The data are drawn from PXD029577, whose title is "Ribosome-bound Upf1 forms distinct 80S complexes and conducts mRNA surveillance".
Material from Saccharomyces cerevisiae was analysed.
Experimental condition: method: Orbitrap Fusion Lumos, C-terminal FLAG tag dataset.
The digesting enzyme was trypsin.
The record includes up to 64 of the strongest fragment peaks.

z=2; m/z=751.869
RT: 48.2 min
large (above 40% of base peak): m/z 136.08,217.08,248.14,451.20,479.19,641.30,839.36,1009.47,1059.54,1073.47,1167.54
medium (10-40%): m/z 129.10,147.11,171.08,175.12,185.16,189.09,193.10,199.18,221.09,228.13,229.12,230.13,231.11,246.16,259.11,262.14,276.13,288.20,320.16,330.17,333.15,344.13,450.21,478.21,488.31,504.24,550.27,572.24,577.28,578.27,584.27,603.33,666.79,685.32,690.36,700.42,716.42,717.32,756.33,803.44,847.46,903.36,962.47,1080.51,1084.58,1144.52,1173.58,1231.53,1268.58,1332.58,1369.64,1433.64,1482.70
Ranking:
1. TDLNPDMIDLLDK (high, 90%)
PTMs: none
Elemental formula: C64H107N15O24S
Monoisotopic mass: 1501.7334 Da
Explained intensity: 20%
Bonds covered: 10 of 12
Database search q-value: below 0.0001
From protein: Mitogen-activated protein kinase KSS1 (KSS1, P14681)
Organism: Saccharomyces cerevisiae
Order not fixed by the main ion series: T1-D2
Interpreted peaks:
  129.10 y1-H2O
  147.11 y1
  189.09 a2
  217.08 b2
  262.14 y2
  330.17 b3
  488.31 y4
  603.33 y5
  716.42 y6
  847.46 y7
  962.47 y8
  1059.54 y9
  1173.58 y10